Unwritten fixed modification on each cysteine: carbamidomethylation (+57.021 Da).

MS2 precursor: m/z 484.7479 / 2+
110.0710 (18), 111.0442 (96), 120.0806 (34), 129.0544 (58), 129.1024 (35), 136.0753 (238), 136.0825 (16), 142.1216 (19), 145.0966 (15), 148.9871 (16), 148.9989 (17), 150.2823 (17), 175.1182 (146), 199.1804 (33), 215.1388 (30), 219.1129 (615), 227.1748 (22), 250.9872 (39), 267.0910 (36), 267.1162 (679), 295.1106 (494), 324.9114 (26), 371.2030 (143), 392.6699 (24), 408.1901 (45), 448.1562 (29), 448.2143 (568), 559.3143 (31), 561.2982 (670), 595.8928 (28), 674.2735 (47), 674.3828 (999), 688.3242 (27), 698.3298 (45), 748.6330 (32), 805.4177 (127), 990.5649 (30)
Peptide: YMILGTDR 99%
Share of listed intensity explained: 73% | Protein's organism: Homo sapiens | Stretches of unproven order: G5-D7
Explained peaks: {"674.38": "y6", "267.12": "a2", "561.30": "y5", "448.21": "y4", "295.11": "b2", "136.08": "imm. Y", "175.12": "y1", "805.42": "y7", "408.19": "b3", "199.18": "IL-28 internal", "227.17": "IL internal"}

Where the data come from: Organism of origin: Homo sapiens. The peptides result from digestion with trypsin. Precursors were fragmented using HCD.